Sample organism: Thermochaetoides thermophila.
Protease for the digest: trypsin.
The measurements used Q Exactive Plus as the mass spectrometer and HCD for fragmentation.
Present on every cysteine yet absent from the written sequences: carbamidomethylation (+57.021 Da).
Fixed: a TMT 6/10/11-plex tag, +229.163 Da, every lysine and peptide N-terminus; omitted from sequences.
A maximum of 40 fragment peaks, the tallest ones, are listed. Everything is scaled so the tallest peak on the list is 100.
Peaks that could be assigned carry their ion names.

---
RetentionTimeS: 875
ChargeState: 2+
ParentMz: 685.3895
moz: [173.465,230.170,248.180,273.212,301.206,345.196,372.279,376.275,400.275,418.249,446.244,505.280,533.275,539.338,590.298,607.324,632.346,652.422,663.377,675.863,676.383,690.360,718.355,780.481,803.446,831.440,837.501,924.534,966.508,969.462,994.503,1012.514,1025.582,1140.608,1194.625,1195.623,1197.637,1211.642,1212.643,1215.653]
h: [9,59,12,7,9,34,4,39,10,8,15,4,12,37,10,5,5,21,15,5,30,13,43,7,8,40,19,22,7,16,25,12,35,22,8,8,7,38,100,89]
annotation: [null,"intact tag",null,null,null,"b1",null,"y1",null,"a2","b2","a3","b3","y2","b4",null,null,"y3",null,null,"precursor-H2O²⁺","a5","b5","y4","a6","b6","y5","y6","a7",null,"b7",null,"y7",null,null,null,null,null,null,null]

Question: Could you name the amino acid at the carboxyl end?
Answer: Lysine [K].

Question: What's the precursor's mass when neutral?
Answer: Neutral mass = 2 × (m/z − 1.00728) = 1368.764 Da.

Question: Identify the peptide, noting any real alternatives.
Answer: {"DTSGQLYK": "very high, 99%"}

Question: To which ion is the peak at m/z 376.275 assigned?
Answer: At m/z 376.275 the ion is y1, which denotes the last residue (K), charge 1+.

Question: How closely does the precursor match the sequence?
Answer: Expected m/z 685.3900; deviation -0.8 ppm.

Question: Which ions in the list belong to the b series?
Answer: b1, b2, b3, b4, b5, b6 and b7.

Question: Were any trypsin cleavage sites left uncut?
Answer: Zero.